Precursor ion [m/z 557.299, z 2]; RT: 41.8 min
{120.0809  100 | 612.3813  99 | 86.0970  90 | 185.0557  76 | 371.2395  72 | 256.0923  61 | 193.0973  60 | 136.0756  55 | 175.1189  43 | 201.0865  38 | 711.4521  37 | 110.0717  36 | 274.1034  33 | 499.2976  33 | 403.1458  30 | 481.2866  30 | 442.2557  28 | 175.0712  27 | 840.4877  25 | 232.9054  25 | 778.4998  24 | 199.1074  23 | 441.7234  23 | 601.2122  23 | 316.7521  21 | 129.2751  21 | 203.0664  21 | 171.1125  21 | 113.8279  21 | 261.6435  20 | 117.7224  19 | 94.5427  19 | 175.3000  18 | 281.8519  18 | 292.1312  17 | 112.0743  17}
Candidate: DSAEVIQPVR (secure, 99%)
PTMs: none
Chemical formula: C47H80N14O17
Calculated monoisotopic mass: 1112.5826 Da
Matched intensity: 54%
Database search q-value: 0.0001
Annotation:
{120.0809  100 "?" | 612.3813  99 "y5" | 86.0970  90 "L/I immonium" | 185.0557  76 "b2-H2O" | 371.2395  72 "y3" | 256.0923  61 "b3-H2O" | 193.0973  60 "?" | 136.0756  55 "?" | 175.1189  43 "y1" | 201.0865  38 "internal-AE" | 711.4521  37 "y6" | 110.0717  36 "?" | 274.1034  33 "b3" | 499.2976  33 "y4" | 403.1458  30 "b4" | 481.2866  30 "y4-H2O" | 442.2557  28 "?" | 175.0712  27 "a2" | 840.4877  25 "y7" | 232.9054  25 "?" | 778.4998  24 "?" | 199.1074  23 "?" | 441.7234  23 "?" | 601.2122  23 "?" | 316.7521  21 "?" | 129.2751  21 "?" | 203.0664  21 "b2" | 171.1125  21 "?" | 113.8279  21 "?" | 261.6435  20 "?" | 117.7224  19 "?" | 94.5427  19 "?" | 175.3000  18 "?" | 281.8519  18 "?" | 292.1312  17 "?" | 112.0743  17 "?"}

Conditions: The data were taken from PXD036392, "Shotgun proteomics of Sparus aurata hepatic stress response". This one is from Sparus aurata. The peptides result from digestion with trypsin. The mass spectrometer used for acquisition was Q Exactive.